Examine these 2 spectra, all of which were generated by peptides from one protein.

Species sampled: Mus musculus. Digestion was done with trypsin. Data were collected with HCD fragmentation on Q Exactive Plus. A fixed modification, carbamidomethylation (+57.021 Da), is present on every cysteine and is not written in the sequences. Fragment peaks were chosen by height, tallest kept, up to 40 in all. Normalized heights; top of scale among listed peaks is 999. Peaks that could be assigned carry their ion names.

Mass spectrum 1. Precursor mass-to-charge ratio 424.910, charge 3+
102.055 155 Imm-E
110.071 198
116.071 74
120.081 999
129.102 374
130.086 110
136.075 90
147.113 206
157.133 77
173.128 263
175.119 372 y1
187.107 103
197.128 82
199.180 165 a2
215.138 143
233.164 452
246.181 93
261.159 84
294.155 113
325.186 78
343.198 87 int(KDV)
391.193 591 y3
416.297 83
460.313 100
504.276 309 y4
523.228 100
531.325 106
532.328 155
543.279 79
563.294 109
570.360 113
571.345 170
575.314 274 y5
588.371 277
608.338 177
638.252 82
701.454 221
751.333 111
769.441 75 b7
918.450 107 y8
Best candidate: LLKDVEALSQ[Deamidated]R
Probability: 98%
Runners-up: none

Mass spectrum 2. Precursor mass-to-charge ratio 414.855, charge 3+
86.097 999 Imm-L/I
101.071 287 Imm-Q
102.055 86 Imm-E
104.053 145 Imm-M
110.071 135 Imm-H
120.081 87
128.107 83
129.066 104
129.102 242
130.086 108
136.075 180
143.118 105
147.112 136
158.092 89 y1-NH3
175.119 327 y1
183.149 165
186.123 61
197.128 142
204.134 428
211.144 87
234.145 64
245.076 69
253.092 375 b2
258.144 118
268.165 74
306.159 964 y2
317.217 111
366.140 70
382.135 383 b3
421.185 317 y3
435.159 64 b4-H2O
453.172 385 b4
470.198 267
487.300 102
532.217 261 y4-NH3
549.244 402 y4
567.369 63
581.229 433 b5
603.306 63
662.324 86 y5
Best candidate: N[Deamidated]HEAQIQDMR
Probability: 98%
Runners-up: none

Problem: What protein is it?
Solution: Myosin-10 (Myh10, Q61879).